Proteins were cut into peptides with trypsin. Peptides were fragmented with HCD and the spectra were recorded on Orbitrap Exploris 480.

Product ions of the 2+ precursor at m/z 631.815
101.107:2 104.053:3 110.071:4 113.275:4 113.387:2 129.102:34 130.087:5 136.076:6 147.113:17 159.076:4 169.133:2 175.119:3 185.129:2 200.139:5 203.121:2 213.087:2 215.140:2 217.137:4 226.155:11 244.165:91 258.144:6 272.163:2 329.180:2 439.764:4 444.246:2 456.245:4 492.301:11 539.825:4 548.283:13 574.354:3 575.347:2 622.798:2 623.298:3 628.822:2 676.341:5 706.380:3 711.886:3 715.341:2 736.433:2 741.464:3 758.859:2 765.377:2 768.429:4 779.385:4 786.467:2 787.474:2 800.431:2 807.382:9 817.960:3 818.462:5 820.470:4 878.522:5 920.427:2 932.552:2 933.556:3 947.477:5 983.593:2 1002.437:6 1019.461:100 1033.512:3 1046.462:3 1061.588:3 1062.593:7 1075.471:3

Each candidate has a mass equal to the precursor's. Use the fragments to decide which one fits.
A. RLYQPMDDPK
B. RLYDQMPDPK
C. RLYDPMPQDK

Candidate B.

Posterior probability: 95%
Fragment assignments:
147.113,y1
244.165,y2
456.245,y4
715.341,y6
548.283,b4
676.341,b5
807.382,b6
1019.461,b8
129.102,y1-H2O
130.087,y1-NH3
226.155,y2-H2O
1002.437,b8-NH3
779.385,a6
623.298,prec-NH3++
213.087,int PD
101.107,Imm-K
104.053,Imm-M
136.076,Imm-Y